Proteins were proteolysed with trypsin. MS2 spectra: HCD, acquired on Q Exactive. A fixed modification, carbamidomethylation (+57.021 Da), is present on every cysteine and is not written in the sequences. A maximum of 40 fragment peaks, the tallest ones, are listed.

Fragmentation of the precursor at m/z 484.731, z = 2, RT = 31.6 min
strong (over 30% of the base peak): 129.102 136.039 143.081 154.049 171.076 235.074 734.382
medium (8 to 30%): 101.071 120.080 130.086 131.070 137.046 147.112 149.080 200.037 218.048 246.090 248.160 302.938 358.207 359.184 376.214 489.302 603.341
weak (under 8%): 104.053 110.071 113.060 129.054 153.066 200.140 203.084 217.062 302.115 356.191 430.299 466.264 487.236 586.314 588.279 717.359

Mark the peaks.
147.112 = y1+ +K | 248.160 = y2+ +T | 376.214 = y3+ +Q | 489.302 = y4+ +L | 603.341 = y5+ +N | 734.382 = y6+ +M | 235.074 = b2+ +SM(ox) | 129.102 = y1-H2O+ | 130.086 = y1-NH3+ | 358.207 = y3-H2O+ | 586.314 = y5-NH3+ | 717.359 = y6-NH3+ | 359.184 = y6-NH3++ | 171.076 = b2-CH4SO+ | 217.062 = b2-H2O+ | 302.115 = b3-CH4SO+ | 356.191 = internal-NLQ | 101.071 = Imm-Q | 104.053 = Imm-M

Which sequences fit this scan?
SM(ox)MNLQTK
Match confidence: near certain, 99%